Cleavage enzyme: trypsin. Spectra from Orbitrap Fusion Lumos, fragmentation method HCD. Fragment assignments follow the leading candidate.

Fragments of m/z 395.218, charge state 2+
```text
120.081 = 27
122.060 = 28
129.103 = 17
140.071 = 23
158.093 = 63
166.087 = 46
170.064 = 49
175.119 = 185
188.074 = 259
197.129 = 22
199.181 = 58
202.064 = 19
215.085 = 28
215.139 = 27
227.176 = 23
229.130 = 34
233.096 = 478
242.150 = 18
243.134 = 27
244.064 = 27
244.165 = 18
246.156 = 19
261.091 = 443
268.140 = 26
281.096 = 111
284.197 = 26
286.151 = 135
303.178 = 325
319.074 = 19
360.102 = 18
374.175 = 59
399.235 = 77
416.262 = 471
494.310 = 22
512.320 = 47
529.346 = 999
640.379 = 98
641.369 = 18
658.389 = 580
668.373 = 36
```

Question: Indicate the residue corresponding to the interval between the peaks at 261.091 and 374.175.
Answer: Gap of 113.084 observed, consistent with residue mass 113.084 for leucine or isoleucine (L/I).

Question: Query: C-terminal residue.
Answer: Arginine [R].

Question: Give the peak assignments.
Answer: 175.12 -> y1, 246.16 -> y2, 303.18 -> y3, 416.26 -> y4, 529.35 -> y5, 658.39 -> y6, 261.09 -> b2, 374.18 -> b3, 158.09 -> y1-NH3, 229.13 -> y2-NH3, 286.15 -> y3-NH3, 399.24 -> y4-NH3, 512.32 -> y5-NH3, 640.38 -> y6-H2O, 233.10 -> a2, 199.18 -> internal LL-CO, 215.14 -> internal EL-CO, 227.18 -> internal LL, 242.15 -> internal LGA, 243.13 -> internal EL, 284.20 -> internal LLG

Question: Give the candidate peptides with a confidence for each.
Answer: MELLGAR
Confidence in the match: 0.99

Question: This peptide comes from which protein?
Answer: Tryptophan synthase beta chain (trpB, Q2RIT9), residues 151 to 157 (shared; other genes: 1).